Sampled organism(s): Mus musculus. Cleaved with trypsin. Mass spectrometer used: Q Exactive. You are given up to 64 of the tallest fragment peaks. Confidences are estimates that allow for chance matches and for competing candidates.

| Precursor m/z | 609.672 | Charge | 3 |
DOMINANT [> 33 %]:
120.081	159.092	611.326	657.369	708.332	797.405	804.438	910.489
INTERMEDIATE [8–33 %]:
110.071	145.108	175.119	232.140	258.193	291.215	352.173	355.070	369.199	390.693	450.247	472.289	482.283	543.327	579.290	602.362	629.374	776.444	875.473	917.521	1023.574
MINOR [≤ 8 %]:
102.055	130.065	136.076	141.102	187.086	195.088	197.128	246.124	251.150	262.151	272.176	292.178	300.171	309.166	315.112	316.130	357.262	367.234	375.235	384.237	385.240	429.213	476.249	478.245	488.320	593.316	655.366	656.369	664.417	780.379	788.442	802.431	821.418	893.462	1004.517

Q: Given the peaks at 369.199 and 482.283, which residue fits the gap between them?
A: The observed gap, 113.084, agrees with the residue mass of leucine or isoleucine (L/I), 113.084.

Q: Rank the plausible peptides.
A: [iTRAQ4plex]-IVDANFILWEIHGR
P(correct): 99%

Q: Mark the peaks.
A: b5 at 657.369, y6 at 797.405, y7 at 910.489, b6 at 804.438, imm. F at 120.081, imm. W at 159.092, y5 at 611.326, b3 at 472.289, y4 at 482.283, b4 at 543.327, y1 at 175.119, y3 at 369.199, a6 at 776.444, y3-NH3 at 352.173, imm. H at 110.071, tag ion at 145.108, b7 at 917.521, y2 at 232.140, b1 at 258.193, a5 at 629.374, y8 at 1023.574, y6-NH3^2 at 390.693, b2 at 357.262, internal-WE at 316.130, imm. E at 102.055, internal-LWE at 429.213, internal-LW at 300.171, y5-H2O at 593.316, internal-IH at 251.150, y6-NH3 at 780.379, internal-LW-CO at 272.176, y7-NH3 at 893.462, internal-HG at 195.088

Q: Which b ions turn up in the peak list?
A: b1, b2, b3, b4, b5, b6 and b7.